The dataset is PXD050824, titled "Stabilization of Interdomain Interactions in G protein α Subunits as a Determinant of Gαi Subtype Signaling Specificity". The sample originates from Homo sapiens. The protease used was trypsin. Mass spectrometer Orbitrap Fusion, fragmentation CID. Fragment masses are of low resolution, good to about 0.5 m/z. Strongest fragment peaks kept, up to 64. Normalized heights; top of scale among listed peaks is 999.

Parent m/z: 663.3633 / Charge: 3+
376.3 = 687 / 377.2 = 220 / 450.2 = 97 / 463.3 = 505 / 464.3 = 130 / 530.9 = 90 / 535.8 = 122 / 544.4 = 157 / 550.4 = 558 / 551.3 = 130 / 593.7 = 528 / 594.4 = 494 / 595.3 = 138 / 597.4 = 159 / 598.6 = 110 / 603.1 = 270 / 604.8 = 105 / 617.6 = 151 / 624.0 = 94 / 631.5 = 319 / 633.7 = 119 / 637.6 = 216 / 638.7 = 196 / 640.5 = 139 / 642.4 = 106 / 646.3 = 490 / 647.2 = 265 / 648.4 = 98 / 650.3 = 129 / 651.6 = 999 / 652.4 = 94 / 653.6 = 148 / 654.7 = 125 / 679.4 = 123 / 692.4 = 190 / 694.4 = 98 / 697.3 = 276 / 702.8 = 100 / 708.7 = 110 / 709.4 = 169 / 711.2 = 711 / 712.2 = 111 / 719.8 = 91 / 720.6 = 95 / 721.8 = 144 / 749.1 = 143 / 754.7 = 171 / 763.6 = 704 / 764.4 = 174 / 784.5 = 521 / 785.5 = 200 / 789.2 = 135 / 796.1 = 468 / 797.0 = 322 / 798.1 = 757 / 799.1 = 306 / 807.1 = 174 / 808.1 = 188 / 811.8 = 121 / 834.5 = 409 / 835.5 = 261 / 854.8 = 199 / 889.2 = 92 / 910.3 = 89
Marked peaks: y1 (376.3) | y2 (463.3) | y3 (550.4) | y5 (784.5) | y10++ (642.4) | b6 (834.5) | b10++ (603.1) | b11++ (646.3) | b13++ (763.6) | b14++ (807.1) | y4-H2O (679.4) | b14-H2O++ (798.1) | y1 M+1 (377.2) | y2 M+1 (464.3) | y3 M+1 (551.3) | y5 M+1 (785.5) | b6 M+1 (835.5)
Interpretation: (+229.16)-IGSFAEPSSVSFSSK(+229.16)
Match confidence: near certain
Alternative assignments: none
PTMs: a TMT 6/10/11-plex tag on the N-terminus and a TMT 6/10/11-plex tag on K15; Precursor mass error: +0.6 ppm; Explained intensity: 39%; Source protein: Histone-lysine N-methyltransferase 2A (KMT2A, Q03164); Protein's organism: Homo sapiens; Order not shown by the fragments: I1-A5, P7-V10